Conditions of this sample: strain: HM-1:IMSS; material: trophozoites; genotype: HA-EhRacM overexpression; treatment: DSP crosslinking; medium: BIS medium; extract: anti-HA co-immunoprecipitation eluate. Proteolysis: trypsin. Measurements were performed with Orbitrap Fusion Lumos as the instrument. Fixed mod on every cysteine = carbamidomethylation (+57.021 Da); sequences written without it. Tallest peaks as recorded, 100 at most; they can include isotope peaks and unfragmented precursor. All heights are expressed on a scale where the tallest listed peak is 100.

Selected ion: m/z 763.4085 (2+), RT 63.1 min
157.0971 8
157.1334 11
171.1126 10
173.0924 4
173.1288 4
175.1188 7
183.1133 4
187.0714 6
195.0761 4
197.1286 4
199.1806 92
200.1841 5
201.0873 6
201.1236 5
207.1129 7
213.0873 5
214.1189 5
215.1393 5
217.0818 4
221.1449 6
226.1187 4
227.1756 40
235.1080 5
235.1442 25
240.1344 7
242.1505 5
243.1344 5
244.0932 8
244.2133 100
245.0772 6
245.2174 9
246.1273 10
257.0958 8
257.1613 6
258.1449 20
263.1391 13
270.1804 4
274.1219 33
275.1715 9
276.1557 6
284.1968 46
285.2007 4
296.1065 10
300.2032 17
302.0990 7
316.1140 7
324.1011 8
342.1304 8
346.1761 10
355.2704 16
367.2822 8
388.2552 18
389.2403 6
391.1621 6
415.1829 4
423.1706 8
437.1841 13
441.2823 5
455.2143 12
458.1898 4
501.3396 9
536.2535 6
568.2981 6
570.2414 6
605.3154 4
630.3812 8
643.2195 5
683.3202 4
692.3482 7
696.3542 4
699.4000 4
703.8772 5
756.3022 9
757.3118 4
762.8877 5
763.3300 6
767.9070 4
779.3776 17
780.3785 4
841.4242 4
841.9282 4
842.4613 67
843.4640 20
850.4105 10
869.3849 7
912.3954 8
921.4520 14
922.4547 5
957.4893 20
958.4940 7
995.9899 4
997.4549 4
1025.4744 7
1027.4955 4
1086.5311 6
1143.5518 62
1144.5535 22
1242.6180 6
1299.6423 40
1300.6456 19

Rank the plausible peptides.
LIGVGEDPDEIIQK
How sure: 99%

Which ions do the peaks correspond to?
{"199.1806": "a2", "842.4613": "y7", "1143.5518": "y10", "284.1968": "b3", "227.1756": "b2", "1299.6423": "y12", "1144.5535": "y10 M+1", "258.1449": "y2-NH3", "843.4640": "y7 M+1", "957.4893": "y8", "1300.6456": "y12 M+1", "388.2552": "y3", "455.2143": "PDEI internal", "171.1126": "IG internal", "501.3396": "y4", "275.1715": "y2", "630.3812": "y5", "342.1304": "EDP internal", "157.0971": "GV internal", "958.4940": "y8 M+1", "1025.4744": "b10", "302.0990": "GED internal", "568.2981": "PDEII internal", "257.1613": "y2-H2O", "187.0714": "GE internal", "1086.5311": "y9", "1242.6180": "y11", "245.0772": "ED internal", "200.1841": "a2 M+1", "215.1393": "EI-CO internal", "213.0873": "DP internal", "214.1189": "GVG internal", "243.1344": "EI internal", "242.1505": "IQ internal", "285.2007": "b3 M+1", "696.3542": "PDEIIQ internal", "217.0818": "ED-CO internal", "270.1804": "IGV internal"}

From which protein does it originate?
Retinoblatoma-binding protein 6, putative (EHI_014000, C4LXP1), residues 354 to 367.

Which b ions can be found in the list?
b2, b3 and b10.

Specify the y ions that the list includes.
y2, y3, y4, y5, y7, y8, y9, y10, y11 and y12.

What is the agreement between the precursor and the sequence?
Since the calculated m/z is 763.4090, the error works out to -0.7 ppm.